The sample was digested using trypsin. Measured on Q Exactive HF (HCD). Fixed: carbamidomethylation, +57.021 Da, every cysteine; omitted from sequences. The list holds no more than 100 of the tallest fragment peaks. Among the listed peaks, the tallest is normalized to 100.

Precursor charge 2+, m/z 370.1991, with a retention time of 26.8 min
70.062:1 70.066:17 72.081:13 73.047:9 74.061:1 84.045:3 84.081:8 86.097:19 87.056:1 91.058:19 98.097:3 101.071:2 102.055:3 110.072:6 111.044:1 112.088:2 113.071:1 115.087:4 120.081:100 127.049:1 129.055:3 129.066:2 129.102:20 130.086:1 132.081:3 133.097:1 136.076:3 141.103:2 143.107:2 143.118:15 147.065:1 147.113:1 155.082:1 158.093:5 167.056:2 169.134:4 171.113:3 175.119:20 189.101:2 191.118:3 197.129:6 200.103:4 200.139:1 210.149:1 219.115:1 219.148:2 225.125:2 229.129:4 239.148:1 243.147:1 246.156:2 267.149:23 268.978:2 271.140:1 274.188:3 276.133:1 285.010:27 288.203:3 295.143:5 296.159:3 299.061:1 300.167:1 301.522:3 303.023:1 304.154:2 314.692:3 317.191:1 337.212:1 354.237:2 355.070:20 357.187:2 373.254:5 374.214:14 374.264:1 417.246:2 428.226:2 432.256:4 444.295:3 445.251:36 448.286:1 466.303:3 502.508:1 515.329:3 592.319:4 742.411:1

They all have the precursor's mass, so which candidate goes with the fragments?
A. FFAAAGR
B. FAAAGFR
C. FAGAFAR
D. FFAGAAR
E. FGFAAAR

FFAGAAR, listed as D.

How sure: 99%
Peak identities:
101.071 → int(AG-CO)
112.088 → R-NH3 immonium
120.081 → F immonium
129.066 → int(AG)
158.093 → y1-NH3
175.119 → y1
200.103 → int(AGA)
229.129 → y2-NH3
246.156 → y2
267.149 → a2
271.140 → int(AGAA)
276.133 → int(FAG)
295.143 → b2
300.167 → y3-NH3
317.191 → y3
357.187 → y4-NH3
374.214 → y4
428.226 → y5-NH3
445.251 → y5
592.319 → y6